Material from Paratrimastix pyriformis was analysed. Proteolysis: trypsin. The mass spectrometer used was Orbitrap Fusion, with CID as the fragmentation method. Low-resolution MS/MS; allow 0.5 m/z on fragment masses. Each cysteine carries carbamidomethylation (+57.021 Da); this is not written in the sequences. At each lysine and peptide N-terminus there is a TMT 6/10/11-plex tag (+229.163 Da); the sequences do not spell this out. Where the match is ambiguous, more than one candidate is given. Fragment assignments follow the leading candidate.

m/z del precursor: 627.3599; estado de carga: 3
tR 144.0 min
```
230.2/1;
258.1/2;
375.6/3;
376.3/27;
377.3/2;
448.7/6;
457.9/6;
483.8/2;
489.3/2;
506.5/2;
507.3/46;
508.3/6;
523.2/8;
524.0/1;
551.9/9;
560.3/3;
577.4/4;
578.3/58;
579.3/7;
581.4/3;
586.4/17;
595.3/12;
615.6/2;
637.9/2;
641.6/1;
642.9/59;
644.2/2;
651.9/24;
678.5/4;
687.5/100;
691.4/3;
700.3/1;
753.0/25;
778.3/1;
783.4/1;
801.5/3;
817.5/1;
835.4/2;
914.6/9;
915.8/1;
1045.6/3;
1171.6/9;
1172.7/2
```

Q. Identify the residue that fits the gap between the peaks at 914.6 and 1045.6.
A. The step is 131.0; methionine (M) has residue mass 131.0 and matches it.

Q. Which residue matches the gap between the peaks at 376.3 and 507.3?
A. Observed 131.0, residue mass 131.0, matched to methionine (M).

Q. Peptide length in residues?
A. 13 amino acid residues.

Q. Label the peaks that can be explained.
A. 687.5 (b11++); 642.9 (b10-H2O++); 578.3 (y3); 507.3 (y2); 376.3 (y1); 753.0 (b12++); 651.9 (b10++); 586.4 (b9-H2O++); 595.3 (b9++); 551.9 (b8++); 914.6 (b6); 1171.6 (b9-H2O); 523.2 (b7++); 579.3 (y3 isotope); 457.9 (b6++); 508.3 (y2 isotope); 448.7 (b6-H2O++); 678.5 (b11-H2O++); 560.3 (y3-H2O); 691.4 (y4); 801.5 (b5); 1045.6 (b7); 1172.7 (b9-H2O isotope); 835.4 (y6); 377.3 (y1 isotope)

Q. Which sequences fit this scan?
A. LEVETIMGSIAMK (99%)

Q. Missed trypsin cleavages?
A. There are none.

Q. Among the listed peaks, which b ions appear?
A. b5, b6, b7, b8, b9, b10, b11 and b12.

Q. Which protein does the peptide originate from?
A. Alpha-actinin A (PAPYR_10900, A0ABQ8U4V7), residues 310 to 322.

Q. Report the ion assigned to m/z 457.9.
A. The peak at m/z 457.9 belongs to b6++, i.e. the first 6 residues (LEVETI), charge 2+.